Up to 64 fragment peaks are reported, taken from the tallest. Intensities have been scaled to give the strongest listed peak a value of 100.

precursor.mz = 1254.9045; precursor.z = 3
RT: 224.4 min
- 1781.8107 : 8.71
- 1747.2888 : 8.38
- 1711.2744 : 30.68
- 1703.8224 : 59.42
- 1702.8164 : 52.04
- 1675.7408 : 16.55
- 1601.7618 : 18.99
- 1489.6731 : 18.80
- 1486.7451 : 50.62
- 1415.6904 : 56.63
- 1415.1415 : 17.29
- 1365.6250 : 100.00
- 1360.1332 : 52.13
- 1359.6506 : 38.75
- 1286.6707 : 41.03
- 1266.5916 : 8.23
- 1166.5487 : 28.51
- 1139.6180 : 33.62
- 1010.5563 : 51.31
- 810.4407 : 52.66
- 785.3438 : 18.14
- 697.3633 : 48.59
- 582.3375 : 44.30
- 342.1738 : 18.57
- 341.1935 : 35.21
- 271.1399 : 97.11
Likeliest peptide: AQAAADEQMQGETVSGAGDEITDAEFESLLDQLHGK selected as M+1 0.90
Modified residues: none
Chemical formula: C156H245N43O63S
Calculated mass: 3760.7010 Da
Matched intensity: 77%
Residues the ladder does not order: A1-Q2, A5-Q8, M9-Q10, G11-E12, T13-V14, S15-I21, S28-L29, Q32-L33, H34-K36
Ions assigned: 341.1935 y3+, 582.3375 y5+, 697.3633 y6+, 810.4407 y7+, 1010.5563 y9+, 1139.6180 y10+, 1286.6707 y11+, 1415.6904 y12+, 1486.7451 y13+, 1601.7618 y14+, 1702.8164 y15+, 1166.5487 y22++, 1266.5916 y24++, 1359.6506 y26++, 1781.8107 y34++, 271.1399 b3+, 342.1738 b4+, 785.3438 b8+, 1415.1415 y27-NH3++, 1703.8224 y15+ isotope

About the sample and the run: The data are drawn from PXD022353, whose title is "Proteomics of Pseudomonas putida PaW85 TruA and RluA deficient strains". Species of origin: Pseudomonas putida KT2440. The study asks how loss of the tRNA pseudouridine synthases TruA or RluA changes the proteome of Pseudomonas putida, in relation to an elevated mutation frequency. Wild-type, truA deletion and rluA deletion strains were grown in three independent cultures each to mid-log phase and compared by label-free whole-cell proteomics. Sample details: strain: PaW85 (KT2440 isogenic); material: whole cells; genotype: truA deletion; medium: M9 glucose + casamino acids; time: mid-log phase. The digestion used trypsin. Acquisition was done on LTQ Orbitrap XL.